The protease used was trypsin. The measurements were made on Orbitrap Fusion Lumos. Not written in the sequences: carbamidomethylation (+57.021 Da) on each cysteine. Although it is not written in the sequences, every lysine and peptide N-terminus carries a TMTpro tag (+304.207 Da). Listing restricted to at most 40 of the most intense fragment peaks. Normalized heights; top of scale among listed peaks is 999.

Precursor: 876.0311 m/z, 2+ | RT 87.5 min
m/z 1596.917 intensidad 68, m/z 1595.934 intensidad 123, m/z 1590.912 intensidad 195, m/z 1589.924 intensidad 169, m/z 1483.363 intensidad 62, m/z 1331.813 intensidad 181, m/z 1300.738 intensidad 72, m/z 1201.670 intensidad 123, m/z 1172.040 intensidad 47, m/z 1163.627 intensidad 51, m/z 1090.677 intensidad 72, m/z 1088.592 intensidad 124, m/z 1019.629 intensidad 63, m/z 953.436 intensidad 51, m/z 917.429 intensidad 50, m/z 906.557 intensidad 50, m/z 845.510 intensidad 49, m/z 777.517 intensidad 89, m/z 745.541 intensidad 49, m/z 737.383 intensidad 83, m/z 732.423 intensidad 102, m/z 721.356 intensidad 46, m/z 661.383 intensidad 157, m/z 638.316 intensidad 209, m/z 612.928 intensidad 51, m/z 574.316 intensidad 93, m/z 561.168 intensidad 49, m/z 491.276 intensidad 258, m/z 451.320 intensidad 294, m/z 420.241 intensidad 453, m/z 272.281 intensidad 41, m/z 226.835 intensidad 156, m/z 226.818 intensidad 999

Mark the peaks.
y1 +K (451.320); y4 +NLV (777.517); y5 +E (906.557); y6 +I (1019.629); y7 +A (1090.677); y10 +GLA (1331.813); b1 +N(deam) (420.241); b4 +GLA (661.383); b5 +A (732.423); b6 +I (845.510); b8 +EN (1088.592); b9 +L (1201.670); b10 +V (1300.738)

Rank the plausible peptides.
N(deam)GLAAIENLVK (0.99)

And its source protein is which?
Isopentenyl-diphosphate delta-isomerase (fni, Q6MMK2), residues 179 to 189.